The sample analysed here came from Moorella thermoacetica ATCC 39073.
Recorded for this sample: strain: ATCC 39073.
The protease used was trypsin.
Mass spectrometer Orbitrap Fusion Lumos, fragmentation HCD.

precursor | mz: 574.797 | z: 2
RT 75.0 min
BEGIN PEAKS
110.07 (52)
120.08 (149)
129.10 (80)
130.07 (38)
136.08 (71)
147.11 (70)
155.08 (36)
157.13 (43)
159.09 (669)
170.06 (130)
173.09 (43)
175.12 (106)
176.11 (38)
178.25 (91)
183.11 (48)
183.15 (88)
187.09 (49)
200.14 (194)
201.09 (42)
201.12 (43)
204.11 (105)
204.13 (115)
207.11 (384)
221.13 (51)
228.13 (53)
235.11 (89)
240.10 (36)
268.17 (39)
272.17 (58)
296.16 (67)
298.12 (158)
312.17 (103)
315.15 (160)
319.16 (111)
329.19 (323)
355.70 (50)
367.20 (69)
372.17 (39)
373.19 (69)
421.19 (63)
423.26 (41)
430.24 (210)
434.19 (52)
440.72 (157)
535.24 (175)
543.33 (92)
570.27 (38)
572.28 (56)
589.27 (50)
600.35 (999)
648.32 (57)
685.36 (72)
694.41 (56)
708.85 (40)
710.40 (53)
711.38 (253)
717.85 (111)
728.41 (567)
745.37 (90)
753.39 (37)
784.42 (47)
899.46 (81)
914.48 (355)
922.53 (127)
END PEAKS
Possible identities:
1. SFWQGLTPGR (almost certain)
Modified residues: none
Formula: C53H77N15O14
Intensity explained: 58%
Cleavages seen: 7 of 9
Measured neutral mass: 1147.579 Da
Ion assignments:
ion	m/z
y1	175.12
y3	329.19
y4	430.24
y5	543.33
y6	600.35
y7	728.41
y8	914.48
b2	235.11
b3	421.19
y3-NH3	312.17
y7-H2O	710.40
y7-NH3	711.38
y7-H2O^2	355.70
a2	207.11
internal-PG	155.08
internal-WQ	315.15
internal-WQG	372.17
Imm-F	120.08
Imm-W	159.09